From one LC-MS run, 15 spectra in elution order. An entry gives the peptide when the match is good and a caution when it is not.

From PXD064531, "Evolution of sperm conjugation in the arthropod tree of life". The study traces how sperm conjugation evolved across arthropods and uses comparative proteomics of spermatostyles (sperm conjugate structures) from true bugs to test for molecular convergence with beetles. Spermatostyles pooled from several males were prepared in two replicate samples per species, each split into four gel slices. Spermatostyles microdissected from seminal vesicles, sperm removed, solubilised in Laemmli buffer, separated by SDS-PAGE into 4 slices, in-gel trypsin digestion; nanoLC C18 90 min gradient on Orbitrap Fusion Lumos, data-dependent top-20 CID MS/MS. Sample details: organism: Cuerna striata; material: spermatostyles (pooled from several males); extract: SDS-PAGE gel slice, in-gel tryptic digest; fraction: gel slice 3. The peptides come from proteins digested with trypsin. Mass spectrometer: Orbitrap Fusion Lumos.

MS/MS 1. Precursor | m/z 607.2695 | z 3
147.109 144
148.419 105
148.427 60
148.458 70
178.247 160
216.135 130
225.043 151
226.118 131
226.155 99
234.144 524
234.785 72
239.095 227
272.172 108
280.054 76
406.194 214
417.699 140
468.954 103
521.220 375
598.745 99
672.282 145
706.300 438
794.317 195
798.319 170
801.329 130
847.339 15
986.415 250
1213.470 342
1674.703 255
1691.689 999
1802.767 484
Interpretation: KPSDEDEANKGQN[+0.9840]GDSK (confidence 98%)
Precursor mass error: -0.1 ppm
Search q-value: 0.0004
Precursor neutral mass: 1818.787 Da
Order not fixed by the main ion series: S3-D6, A8-N9, G11-Q12, G14-D15, S16-K17
Ion assignments: 216.135 y2-18, 226.155 b2, 234.144 y2, 406.194 y4, 417.699 y8^2, 521.220 y5, 672.282 b6, 706.300 y7, 801.329 b7, 986.415 b9, 1691.689 y16

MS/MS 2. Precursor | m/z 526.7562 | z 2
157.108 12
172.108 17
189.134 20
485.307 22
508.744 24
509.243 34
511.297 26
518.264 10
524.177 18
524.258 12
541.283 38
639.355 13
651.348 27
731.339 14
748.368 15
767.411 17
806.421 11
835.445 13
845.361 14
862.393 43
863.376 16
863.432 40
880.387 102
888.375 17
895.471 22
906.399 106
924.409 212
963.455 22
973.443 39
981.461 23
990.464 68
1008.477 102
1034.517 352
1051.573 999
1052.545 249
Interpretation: ATNDKPLQK with a calcium ion in place of two protons (+37.947 Da) (unlocalised) (confidence 40%)
Precursor neutral mass: 1051.498 Da
Ion assignments: 485.307 y4, 748.368 y6-18, 862.393 y7-18, 863.376 y7-17, 888.375 b8-18, 906.399 b8, 963.455 y8-18, 981.461 y8

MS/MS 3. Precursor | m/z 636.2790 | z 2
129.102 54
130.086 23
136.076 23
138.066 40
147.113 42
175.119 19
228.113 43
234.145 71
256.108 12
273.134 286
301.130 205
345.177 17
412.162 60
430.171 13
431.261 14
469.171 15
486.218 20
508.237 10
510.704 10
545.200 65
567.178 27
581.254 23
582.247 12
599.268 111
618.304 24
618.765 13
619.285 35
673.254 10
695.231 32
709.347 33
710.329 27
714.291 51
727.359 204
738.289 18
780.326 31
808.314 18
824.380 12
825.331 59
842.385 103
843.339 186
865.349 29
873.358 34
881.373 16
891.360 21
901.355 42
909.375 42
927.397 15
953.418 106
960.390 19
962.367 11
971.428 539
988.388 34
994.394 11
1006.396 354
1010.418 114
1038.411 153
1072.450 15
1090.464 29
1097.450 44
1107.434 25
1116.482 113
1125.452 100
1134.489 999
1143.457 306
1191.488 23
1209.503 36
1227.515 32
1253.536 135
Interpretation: HYEDQLTESK plus a sodium ion in place of a proton (+21.982 Da), site not determined (confidence 90%)
Precursor neutral mass: 1270.543 Da
Ion assignments: 129.102 y1-18, 130.086 y1-17, 136.076 immonium Y, 147.113 y1, 234.145 y2, 273.134 a2, 301.130 b2, 345.177 y3-18, 412.162 b3-18, 430.171 b3, 486.218 y8^2, 510.704 b8-18^2, 567.178 b4, 695.231 b5, 780.326 a6, 808.314 b6, 824.380 y7-18, 842.385 y7, 881.373 a7, 891.360 b7-18, 909.375 b7, 953.418 y8-18, 971.428 y8, 1010.418 a8, 1038.411 b8, 1097.450 a9, 1107.434 b9-18, 1116.482 y9-18, 1125.452 b9, 1134.489 y9

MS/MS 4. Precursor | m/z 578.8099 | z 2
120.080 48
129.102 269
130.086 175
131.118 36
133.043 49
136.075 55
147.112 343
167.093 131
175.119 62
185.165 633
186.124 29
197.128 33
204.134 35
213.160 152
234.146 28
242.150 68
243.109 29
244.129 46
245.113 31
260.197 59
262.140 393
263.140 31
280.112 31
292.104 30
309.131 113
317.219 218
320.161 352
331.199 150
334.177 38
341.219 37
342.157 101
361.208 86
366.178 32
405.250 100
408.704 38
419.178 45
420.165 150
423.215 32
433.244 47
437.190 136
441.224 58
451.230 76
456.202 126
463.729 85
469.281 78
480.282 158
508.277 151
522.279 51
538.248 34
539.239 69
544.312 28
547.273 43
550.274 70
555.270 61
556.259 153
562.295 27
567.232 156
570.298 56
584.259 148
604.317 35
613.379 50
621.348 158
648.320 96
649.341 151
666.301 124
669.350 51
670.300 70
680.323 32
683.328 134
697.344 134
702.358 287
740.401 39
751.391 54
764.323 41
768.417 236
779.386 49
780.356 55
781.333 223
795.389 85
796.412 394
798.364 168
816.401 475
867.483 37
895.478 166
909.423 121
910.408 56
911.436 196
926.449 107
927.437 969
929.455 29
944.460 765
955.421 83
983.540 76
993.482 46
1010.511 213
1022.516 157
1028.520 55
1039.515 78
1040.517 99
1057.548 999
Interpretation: VLQNH[+57.0215]FVDK (confidence 90%)
Precursor mass error: +1.4 ppm
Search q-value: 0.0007
Precursor neutral mass: 1155.605 Da
Order not fixed by the main ion series: none
Ion assignments: 120.080 immonium F, 129.102 y1-18, 130.086 y1-17, 147.112 y1, 185.165 a2, 213.160 b2, 242.150 internal-LQ, 243.109 internal-QN, 244.129 y2-18, 245.113 y2-17, 262.140 y2, 309.131 internal-NH[+57.0215], 341.219 b3, 342.157 internal-H[+57.0215]F, 361.208 y3, 408.704 y6^2, 437.190 internal-QNH[+57.0215], 441.224 internal-H[+57.0215]FV, 456.202 internal-NH[+57.0215]F, 463.729 y7-18^2, 508.277 y4, 550.274 internal-LQNH[+57.0215], 555.270 internal-NH[+57.0215]FV, 570.298 p-17^2, 584.259 internal-QNH[+57.0215]F, 621.348 a5, 649.341 b5, 702.358 y5, 768.417 a6, 779.386 b6-17, 796.412 b6, 816.401 y6, 867.483 a7, 895.478 b7, 926.449 y7-18, 927.437 y7-17, 944.460 y7, 993.482 b8-17, 1010.511 b8, 1040.517 y8-17, 1057.548 y8

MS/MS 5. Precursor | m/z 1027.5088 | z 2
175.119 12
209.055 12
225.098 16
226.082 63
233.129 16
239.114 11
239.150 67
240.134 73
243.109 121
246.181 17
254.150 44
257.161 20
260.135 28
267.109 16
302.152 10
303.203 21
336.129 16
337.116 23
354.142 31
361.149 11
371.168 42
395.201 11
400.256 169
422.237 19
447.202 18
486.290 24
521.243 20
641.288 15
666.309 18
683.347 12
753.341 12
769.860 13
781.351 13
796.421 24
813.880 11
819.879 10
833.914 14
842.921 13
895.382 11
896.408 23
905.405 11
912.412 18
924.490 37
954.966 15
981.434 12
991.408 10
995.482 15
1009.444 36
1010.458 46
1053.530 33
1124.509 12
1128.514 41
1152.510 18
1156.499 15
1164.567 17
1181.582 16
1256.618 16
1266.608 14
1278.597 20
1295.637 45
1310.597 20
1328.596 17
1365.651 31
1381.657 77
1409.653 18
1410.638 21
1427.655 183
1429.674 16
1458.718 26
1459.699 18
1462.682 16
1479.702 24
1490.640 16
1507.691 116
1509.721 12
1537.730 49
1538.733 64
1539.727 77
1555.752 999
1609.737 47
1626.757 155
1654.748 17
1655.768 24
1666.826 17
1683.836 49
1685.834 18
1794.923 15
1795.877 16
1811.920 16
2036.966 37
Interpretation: no peptide assigned
Precursor neutral mass: 2053.003 Da

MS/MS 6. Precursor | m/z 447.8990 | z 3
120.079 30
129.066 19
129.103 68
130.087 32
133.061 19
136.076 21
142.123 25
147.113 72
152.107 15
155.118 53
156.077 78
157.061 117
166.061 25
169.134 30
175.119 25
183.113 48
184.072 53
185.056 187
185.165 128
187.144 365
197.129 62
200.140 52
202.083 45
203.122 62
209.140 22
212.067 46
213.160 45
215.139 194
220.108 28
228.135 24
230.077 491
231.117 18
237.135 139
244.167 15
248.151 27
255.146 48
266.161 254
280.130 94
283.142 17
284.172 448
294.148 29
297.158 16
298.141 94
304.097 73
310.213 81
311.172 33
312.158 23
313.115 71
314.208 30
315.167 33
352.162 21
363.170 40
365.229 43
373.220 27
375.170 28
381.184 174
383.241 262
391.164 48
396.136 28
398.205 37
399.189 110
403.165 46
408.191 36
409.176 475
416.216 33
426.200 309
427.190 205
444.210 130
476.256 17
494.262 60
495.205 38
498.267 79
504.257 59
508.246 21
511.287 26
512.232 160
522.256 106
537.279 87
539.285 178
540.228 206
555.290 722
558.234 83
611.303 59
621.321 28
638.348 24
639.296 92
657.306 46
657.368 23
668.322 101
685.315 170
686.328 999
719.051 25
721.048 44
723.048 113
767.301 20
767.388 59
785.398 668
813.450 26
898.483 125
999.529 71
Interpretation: N[+0.9840]NLTIVMGDVHK (confidence 55%); or NN[+0.9840]LTIVMGDVHK (confidence 40%)
Precursor neutral mass: 1340.675 Da
Ion assignments (first sequence): 129.103 y1-18, 130.087 y1-17, 147.113 y1, 185.165 internal-IV-28, 187.144 internal-LT-28, 197.129 internal-LT-18, 200.140 internal-NL-28, 202.083 a2, 203.122 internal-VM-28, 209.140 internal-VH-28, 212.067 b2-18, 213.160 internal-IV, 215.139 internal-LT, 228.135 internal-NL, 230.077 b2, 231.117 internal-VM, 237.135 internal-VH, 266.161 y2-18, 284.172 y2, 304.097 internal-MGD, 314.208 internal-TIV, 315.167 a3, 352.162 internal-DVH, 365.229 y3-18, 383.241 y3, 403.165 internal-VMGD, 416.216 a4, 426.200 b4-18, 444.210 b4, 498.267 y4, 537.279 y5-18, 539.285 b5-18, 555.290 y5, 638.348 b6-18, 668.322 y6-18, 686.328 y6, 767.388 y7-18, 785.398 y7, 898.483 y8, 999.529 y9

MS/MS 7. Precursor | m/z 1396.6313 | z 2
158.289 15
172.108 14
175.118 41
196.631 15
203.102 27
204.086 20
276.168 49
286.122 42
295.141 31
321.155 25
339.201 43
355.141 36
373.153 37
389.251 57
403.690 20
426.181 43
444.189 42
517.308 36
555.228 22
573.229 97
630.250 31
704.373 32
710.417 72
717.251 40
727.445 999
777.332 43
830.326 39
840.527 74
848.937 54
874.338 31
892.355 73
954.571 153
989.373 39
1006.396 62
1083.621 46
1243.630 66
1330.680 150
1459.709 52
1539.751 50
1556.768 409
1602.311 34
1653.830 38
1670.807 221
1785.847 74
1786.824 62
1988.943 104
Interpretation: no peptide assigned
Precursor neutral mass: 2791.248 Da

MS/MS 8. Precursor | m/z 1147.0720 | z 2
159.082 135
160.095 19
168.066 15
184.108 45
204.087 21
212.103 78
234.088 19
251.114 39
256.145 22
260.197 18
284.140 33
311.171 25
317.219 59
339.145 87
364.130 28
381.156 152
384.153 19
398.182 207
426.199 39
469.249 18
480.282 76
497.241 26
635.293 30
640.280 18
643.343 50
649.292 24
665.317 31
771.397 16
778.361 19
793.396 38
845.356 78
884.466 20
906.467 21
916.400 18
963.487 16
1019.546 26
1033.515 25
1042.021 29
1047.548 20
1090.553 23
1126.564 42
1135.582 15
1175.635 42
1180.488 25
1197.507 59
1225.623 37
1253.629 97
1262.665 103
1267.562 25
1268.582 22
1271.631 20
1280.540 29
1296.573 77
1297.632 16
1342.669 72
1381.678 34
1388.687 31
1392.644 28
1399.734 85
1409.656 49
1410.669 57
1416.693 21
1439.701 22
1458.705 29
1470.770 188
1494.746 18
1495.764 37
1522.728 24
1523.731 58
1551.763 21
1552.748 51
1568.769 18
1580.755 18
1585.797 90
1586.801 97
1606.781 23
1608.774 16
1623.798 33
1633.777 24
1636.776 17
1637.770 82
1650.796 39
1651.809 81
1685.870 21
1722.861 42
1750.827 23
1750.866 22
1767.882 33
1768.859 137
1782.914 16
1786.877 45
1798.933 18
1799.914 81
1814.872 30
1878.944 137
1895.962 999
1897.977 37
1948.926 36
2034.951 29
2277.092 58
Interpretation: unidentified
Precursor neutral mass: 2292.129 Da

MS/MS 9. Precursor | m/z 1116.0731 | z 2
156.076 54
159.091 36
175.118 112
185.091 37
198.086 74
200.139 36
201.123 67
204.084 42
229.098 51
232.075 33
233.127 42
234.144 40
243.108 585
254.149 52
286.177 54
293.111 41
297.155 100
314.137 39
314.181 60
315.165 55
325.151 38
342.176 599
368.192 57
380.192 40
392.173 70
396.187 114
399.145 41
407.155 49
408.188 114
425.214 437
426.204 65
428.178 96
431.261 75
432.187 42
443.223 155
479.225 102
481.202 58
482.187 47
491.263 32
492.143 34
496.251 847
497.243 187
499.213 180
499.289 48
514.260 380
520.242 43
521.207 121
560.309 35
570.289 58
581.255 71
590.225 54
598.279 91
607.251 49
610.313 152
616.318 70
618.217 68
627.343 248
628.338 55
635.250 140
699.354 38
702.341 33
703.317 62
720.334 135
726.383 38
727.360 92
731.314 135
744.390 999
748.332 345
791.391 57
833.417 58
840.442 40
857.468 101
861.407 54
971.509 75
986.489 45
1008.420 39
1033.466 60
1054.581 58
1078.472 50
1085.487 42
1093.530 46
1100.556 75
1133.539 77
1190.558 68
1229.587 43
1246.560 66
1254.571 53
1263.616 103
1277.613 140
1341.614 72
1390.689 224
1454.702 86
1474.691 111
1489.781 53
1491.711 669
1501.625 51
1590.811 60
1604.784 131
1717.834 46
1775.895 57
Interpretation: [+57.0215]-ANVTALLPMYENLPSENAVK (confidence 75%)
Precursor neutral mass: 2230.132 Da
Ion assignments: 185.091 internal-PS, 201.123 internal-VT, 229.098 internal-PM, 243.108 b2, 286.177 internal-TAL, 293.111 internal-YE, 297.155 internal-NVT-18, 314.181 a3, 315.165 internal-NVT, 325.151 b3-17, 342.176 b3, 407.155 internal-YEN, 425.214 b4-18, 428.178 internal-PSEN, 431.261 y4, 443.223 b4, 496.251 b5-18, 499.213 internal-PSENA, 514.260 b5, 520.242 internal-YENL, 521.207 internal-PMYE, 598.279 internal-PSENAV, 610.313 b6-17, 627.343 b6, 635.250 internal-PMYEN, 727.360 y7-17, 744.390 y7, 748.332 internal-PMYENL, 840.442 y8-17, 857.468 y8, 971.509 y9, 1100.556 y10, 1263.616 y11, 1474.691 y13-17, 1491.711 y13, 1604.784 y14

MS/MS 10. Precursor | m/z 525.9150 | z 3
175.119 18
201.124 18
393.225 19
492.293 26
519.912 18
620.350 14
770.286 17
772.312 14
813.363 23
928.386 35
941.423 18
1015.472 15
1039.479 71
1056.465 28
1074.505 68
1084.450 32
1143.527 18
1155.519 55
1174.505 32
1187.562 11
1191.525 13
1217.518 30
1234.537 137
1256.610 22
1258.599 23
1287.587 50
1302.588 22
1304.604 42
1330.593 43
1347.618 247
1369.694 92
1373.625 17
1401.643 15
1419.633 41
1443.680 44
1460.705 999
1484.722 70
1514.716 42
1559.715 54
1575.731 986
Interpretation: unassigned
Precursor neutral mass: 1574.723 Da

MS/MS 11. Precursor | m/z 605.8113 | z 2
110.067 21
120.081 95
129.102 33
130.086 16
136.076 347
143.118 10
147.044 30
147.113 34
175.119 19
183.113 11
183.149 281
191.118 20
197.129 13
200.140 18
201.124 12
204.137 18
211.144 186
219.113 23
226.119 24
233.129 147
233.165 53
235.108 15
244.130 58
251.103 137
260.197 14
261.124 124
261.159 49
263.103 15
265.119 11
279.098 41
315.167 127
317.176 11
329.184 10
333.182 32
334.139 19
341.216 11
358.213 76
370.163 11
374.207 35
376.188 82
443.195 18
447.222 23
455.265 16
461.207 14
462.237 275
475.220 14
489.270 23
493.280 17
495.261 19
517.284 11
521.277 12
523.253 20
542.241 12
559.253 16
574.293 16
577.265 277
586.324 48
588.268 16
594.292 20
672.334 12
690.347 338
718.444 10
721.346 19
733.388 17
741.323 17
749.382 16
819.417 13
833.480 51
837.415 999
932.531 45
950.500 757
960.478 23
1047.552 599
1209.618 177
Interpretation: YPLFLDFAN[-17.0265]K (confidence 75%)
Precursor neutral mass: 1209.608 Da
Ion assignments: 120.081 immonium F, 129.102 y1-18, 130.086 y1-17, 136.076 immonium Y, 147.113 y1, 183.149 internal-PL-28, 191.118 internal-FA-28, 211.144 internal-PL, 219.113 internal-FA, 226.119 y2-18, 233.129 a2, 233.165 internal-LF-28, 235.108 internal-DF-28, 244.130 y2, 261.124 b2, 261.159 internal-LF, 263.103 internal-DF, 315.167 y3, 334.139 internal-DFA, 358.213 internal-PLF, 374.207 b3, 376.188 internal-FLD, 447.222 internal-LDFA, 462.237 y4, 489.270 internal-LFLD, 493.280 a4, 521.277 b4, 523.253 internal-FLDF, 559.253 y5-18, 577.265 y5, 586.324 internal-PLFLD, 672.334 y6-18, 690.347 y6, 733.388 internal-PLFLDF, 749.382 b6, 837.415 y7, 950.500 y8, 1047.552 y9

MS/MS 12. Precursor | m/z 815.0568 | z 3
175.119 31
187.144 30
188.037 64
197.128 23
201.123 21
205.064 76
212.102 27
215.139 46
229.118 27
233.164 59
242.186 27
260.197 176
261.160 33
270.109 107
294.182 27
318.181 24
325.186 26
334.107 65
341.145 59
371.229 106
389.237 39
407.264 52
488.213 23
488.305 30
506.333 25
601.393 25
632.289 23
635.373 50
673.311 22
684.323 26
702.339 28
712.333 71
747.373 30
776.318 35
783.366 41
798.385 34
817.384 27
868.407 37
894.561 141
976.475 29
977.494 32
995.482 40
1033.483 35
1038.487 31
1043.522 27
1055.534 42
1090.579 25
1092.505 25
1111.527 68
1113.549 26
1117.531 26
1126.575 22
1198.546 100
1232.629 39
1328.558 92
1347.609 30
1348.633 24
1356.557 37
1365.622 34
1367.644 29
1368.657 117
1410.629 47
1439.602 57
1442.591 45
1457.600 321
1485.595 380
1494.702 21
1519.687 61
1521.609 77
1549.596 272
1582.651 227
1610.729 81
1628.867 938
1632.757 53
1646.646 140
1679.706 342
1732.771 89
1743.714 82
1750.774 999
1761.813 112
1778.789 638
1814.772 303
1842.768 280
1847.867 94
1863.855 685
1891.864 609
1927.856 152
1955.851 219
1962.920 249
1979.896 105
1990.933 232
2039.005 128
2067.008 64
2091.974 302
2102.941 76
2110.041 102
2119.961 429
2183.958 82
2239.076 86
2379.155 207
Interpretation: GM[+15.9949]EAFLTIAQGSC[+57.0215]EPPVLVELK + a calcium ion in place of two protons (+37.947 Da) (site open) (confidence 90%)
Precursor neutral mass: 2442.149 Da
Ion assignments: 205.064 b2, 242.186 y2-18, 260.197 y2, 270.109 b3-64, 334.107 b3, 341.145 b4-64, 371.229 y3-18, 389.237 y3, 488.213 b5-64, 488.305 y4, 601.393 y5, 702.339 b7-64, 894.561 y8, 1055.534 y19^2, 1111.527 y20-17^2, 1117.531 b11-18, 1347.609 y12-18, 1348.633 y12-17, 1365.622 y12, 1485.595 b14-64, 1549.596 b14, 1582.651 b15-64, 1646.646 b15, 1679.706 b16-64, 1743.714 b16, 1761.813 y16-17, 1814.772 a17, 1842.768 b17, 1891.864 b18-64, 1927.856 a18, 1955.851 b18, 1990.933 b19-64, 2039.005 y18, 2110.041 y19, 2119.961 b20-64, 2183.958 b20, 2239.076 y20

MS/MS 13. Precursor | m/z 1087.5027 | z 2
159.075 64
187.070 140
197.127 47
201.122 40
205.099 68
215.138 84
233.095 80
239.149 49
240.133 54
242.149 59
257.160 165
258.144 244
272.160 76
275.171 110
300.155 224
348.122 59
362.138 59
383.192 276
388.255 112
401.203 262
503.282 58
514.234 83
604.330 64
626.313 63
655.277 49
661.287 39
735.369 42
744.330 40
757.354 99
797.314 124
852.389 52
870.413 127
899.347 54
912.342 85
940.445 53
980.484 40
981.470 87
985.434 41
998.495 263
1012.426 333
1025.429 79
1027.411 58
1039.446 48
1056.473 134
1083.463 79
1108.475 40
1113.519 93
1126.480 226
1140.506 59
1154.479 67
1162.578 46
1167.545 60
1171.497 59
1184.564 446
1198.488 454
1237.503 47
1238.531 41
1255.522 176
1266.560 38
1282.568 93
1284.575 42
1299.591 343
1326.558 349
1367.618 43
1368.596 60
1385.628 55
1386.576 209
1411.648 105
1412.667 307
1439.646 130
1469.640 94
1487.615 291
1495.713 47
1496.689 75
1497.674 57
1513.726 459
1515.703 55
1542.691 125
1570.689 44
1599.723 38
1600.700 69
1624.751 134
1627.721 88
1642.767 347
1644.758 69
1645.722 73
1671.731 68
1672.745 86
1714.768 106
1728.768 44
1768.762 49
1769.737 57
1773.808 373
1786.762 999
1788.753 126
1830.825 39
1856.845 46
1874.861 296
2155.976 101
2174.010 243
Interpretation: DAITMETLDADQIMTDIQK with a sodium ion in place of a proton (+21.982 Da); the site is not settled (confidence 90%)
Precursor neutral mass: 2172.991 Da
Ion assignments: 159.075 a2, 187.070 b2, 197.127 internal-IT-18, 205.099 internal-TM-28, 215.138 internal-IT, 233.095 internal-TM, 242.149 internal-QI, 257.160 y2-18, 258.144 y2-17, 272.160 a3, 275.171 y2, 300.155 b3, 348.122 internal-MTD, 362.138 internal-TME, 383.192 b4-18, 388.255 y3, 401.203 b4, 503.282 y4, 514.234 b5-18, 604.330 y5, 661.287 b6, 735.369 y6, 744.330 b7-18, 757.354 y13^2, 1012.426 b9, 1083.463 b10, 1162.578 y10, 1198.488 b11, 1282.568 y11-17, 1299.591 y11, 1326.558 b12, 1412.667 y12, 1439.646 b13, 1495.713 y13-18, 1496.689 y13-17, 1513.726 y13, 1570.689 b14, 1624.751 y14-18, 1642.767 y14, 1671.731 b15, 1672.745 b15 13C, 1768.762 b16-18, 1769.737 b16-17, 1773.808 y15, 1786.762 b16, 1856.845 y16-18, 1874.861 y16

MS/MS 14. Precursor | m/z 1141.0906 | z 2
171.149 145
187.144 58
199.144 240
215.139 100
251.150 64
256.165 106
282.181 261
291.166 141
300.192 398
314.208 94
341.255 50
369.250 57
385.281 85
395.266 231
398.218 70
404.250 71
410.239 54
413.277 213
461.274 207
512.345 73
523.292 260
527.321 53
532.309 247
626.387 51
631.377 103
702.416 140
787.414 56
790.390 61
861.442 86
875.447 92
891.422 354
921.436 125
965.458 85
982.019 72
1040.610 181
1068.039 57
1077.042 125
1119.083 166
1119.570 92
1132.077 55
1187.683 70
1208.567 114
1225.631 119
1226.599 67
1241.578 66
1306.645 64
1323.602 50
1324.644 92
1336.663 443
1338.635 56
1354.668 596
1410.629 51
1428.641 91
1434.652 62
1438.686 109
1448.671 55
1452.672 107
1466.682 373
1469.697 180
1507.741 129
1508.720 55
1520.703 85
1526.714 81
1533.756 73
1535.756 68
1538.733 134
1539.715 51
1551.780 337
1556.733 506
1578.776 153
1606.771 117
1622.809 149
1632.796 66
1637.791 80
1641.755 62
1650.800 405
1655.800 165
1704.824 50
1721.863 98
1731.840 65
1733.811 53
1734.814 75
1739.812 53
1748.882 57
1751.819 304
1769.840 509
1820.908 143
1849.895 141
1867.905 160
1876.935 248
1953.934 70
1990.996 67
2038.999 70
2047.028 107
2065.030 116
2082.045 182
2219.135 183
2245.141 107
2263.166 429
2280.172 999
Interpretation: VVTLVNVSDEFPQIAVAGLGSK with a calcium ion in place of two protons (+37.947 Da) (unlocalised) (confidence 90%)
Precursor neutral mass: 2280.167 Da
Ion assignments: 171.149 a2, 187.144 internal-TL-28, 199.144 b2, 215.139 internal-TL, 282.181 b3-18, 291.166 y3, 300.192 b3, 314.208 internal-VTL, 385.281 a4, 395.266 b4-18, 404.250 y4, 410.239 internal-PQIA, 413.277 b4, 461.274 y5, 512.345 b5, 532.309 y6, 626.387 b6, 631.377 y7, 702.416 y8, 1040.610 y11, 1132.077 p-18^2, 1187.683 y12, 1241.578 b11, 1336.663 y13-18, 1338.635 b12, 1354.668 y13, 1438.686 a13, 1448.671 b13-18, 1452.672 y14-17, 1466.682 b13, 1469.697 y14, 1539.715 y15-17, 1556.733 y15, 1622.809 a15, 1632.796 b15-18, 1637.791 y16-18, 1650.800 b15, 1655.800 y16, 1751.819 y17-18, 1769.840 y17, 1820.908 b17, 2065.030 y20-18

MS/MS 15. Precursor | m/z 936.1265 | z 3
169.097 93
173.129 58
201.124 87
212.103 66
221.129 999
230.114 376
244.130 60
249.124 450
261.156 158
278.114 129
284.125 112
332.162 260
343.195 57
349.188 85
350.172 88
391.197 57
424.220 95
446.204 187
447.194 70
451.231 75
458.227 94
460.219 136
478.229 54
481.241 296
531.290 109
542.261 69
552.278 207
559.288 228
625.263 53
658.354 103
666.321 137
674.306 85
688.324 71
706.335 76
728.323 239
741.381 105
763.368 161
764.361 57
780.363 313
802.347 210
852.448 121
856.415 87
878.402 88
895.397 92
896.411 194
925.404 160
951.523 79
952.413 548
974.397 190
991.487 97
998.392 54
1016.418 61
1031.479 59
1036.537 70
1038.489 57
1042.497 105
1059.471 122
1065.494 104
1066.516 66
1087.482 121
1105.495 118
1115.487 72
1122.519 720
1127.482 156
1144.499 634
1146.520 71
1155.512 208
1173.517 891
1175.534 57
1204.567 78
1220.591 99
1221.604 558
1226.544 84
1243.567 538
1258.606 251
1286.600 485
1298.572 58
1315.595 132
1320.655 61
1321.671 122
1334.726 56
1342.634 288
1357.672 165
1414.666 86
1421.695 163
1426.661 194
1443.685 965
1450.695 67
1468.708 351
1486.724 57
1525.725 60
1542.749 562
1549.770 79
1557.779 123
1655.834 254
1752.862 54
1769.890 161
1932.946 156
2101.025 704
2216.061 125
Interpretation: TFTQLDPAYNLVTVVGLGDNNAGYNK with a sodium ion in place of a proton (+21.982 Da); the site is not settled (confidence 90%)
Precursor neutral mass: 2805.358 Da
Ion assignments: 169.097 internal-PA, 173.129 internal-VT-28, 201.124 internal-VT, 212.103 internal-TQ-18, 221.129 a2, 230.114 internal-TQ, 244.130 y2-17, 249.124 b2, 261.156 y2, 278.114 internal-YN, 332.162 b3-18, 343.195 internal-TQL, 350.172 b3, 391.197 internal-YNL, 424.220 y3, 446.204 internal-PAYN, 460.219 b4-18, 478.229 b4, 481.241 y4, 552.278 y5, 559.288 internal-PAYNL, 658.354 internal-PAYNLV, 666.321 y6, 728.323 b6, 780.363 y7, 878.402 b8-18, 895.397 y8, 896.411 b8, 952.413 y9, 1031.479 a9, 1059.471 b9, 1065.494 y10, 1105.495 y11-17, 1122.519 y11, 1155.512 b10-18, 1173.517 b10, 1204.567 y12-17, 1220.591 y23-17^2, 1258.606 a11, 1286.600 b11, 1320.655 y13, 1421.695 y14, 1468.708 b13-18, 1486.724 b13, 2216.061 y21